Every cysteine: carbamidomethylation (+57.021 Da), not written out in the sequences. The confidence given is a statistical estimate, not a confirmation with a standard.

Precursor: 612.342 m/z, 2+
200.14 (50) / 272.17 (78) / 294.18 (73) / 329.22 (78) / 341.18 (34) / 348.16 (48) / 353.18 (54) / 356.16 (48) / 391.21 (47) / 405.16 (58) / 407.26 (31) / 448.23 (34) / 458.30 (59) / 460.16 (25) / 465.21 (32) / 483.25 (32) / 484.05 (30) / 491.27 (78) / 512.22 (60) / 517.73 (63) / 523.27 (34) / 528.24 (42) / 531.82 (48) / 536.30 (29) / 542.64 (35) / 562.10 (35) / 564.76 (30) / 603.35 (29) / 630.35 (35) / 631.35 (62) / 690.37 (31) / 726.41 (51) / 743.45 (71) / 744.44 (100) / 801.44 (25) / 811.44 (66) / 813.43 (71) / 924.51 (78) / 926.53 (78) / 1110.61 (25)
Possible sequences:
1. IWLGAFELFK 99%
Modified residues: none | Calculated monoisotopic mass: 1222.6750 Da | Share of listed intensity explained: 19% | Cleavages seen: 6 of 9 | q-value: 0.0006 | Neutral mass: 1222.669 Da
Interpreted peaks:
200.14 (50) <unassigned> / 272.17 (78) <a2> / 294.18 (73) <y2> / 329.22 (78) <unassigned> / 341.18 (34) <unassigned> / 348.16 (48) <unassigned> / 353.18 (54) <unassigned> / 356.16 (48) <unassigned> / 391.21 (47) <unassigned> / 405.16 (58) <unassigned> / 407.26 (31) <y3> / 448.23 (34) <unassigned> / 458.30 (59) <unassigned> / 460.16 (25) <unassigned> / 465.21 (32) <unassigned> / 483.25 (32) <unassigned> / 484.05 (30) <unassigned> / 491.27 (78) <unassigned> / 512.22 (60) <unassigned> / 517.73 (63) <unassigned> / 523.27 (34) <unassigned> / 528.24 (42) <unassigned> / 531.82 (48) <unassigned> / 536.30 (29) <y4> / 542.64 (35) <unassigned> / 562.10 (35) <unassigned> / 564.76 (30) <unassigned> / 603.35 (29) <unassigned> / 630.35 (35) <unassigned> / 631.35 (62) <unassigned> / 690.37 (31) <unassigned> / 726.41 (51) <unassigned> / 743.45 (71) <unassigned> / 744.44 (100) <unassigned> / 801.44 (25) <unassigned> / 811.44 (66) <y7> / 813.43 (71) <unassigned> / 924.51 (78) <y8> / 926.53 (78) <unassigned> / 1110.61 (25) <y9>

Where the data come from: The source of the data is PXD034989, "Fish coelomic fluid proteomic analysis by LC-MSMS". The protease used was trypsin. Mass spectrometer used: timsTOF Pro.